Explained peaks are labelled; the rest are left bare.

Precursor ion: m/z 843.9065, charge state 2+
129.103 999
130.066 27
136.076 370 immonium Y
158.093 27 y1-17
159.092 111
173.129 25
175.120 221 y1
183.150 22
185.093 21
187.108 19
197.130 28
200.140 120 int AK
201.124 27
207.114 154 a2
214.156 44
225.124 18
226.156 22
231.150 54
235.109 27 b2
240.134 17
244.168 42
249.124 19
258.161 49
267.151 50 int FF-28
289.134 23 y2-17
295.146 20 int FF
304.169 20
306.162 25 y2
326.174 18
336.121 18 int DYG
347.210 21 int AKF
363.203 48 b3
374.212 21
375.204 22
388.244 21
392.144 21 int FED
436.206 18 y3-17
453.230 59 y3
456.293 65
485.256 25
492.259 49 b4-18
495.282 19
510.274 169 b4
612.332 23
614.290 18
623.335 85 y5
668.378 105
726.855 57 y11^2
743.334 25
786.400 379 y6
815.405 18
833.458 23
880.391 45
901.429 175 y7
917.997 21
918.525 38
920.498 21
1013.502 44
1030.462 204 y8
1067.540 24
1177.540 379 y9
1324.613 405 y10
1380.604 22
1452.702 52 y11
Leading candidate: YAKFFEDYGLFMR
Confidence: very high, 99%
Could also be: -
Modified residues: none | Calculated monoisotopic mass: 1685.7912 Da | Mass error: +4.3 ppm | Share of listed intensity explained: 59% | Cleavages seen: 10 of 12 | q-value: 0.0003 | Organism: Homo sapiens | Order taken from the database: Y1-A2, G9-L10

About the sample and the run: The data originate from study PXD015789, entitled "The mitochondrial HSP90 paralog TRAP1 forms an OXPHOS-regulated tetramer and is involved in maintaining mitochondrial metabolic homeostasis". Source species: Homo sapiens. The enzyme used for digestion was trypsin. Mass spectrometer: Q Exactive. Fragmentation method: HCD.